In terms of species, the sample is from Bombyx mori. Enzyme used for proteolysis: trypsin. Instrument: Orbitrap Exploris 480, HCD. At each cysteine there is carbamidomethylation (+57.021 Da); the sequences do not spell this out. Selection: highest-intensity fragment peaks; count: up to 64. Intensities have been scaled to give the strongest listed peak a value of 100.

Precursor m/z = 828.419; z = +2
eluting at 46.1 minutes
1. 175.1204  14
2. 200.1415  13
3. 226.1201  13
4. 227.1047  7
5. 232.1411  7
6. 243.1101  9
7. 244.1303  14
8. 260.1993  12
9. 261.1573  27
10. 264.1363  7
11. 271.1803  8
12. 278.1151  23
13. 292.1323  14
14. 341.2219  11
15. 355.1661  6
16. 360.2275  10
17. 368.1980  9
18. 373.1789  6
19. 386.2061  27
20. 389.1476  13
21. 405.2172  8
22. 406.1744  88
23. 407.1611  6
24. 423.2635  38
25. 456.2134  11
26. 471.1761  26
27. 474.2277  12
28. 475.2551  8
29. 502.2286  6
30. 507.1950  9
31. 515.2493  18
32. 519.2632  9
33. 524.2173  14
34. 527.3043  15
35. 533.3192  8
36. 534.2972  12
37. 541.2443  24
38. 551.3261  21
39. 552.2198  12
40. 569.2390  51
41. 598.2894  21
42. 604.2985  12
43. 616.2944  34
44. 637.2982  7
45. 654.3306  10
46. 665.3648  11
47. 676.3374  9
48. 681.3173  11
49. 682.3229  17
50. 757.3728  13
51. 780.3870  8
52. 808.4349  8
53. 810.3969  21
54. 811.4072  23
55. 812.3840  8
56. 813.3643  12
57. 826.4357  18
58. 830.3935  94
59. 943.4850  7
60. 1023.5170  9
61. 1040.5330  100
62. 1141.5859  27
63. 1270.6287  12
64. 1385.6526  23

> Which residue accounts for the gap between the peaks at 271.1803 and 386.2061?
Observed difference: 115.0258. Matching residue: aspartate (D). Residue mass: 115.0269.

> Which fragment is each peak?
y2 = 261.16; y3 = 360.23; y4 = 475.26; y5 = 604.30; y7 = 830.39; y8 = 943.49; y9 = 1040.53; y10 = 1141.59; y11 = 1270.63; y12 = 1385.65; y13(2+) = 757.37; b3 = 271.18; b4 = 386.21; b5 = 515.25; b6 = 616.29; b8 = 826.44; y2-17 = 244.13; y7-18 = 812.38; y7-17 = 813.36; y9-17 = 1023.52; b4-18 = 368.20; b6-18 = 598.29; internal AK = 200.14; internal PE = 227.10; internal PEED = 471.18; internal PLPEED = 681.32

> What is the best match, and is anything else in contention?
AAKDETPLPEEDVNK
Match confidence: probable

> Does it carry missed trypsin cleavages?
Missed after K3; count 1.

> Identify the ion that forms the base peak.
Peak at m/z 1040.5330, assigned y9: the last 9 residues (PLPEEDVNK), charge 1+.

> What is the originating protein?
Eukaryotic translation initiation factor 3 subunit H (Q9GV27), residues 269 to 283.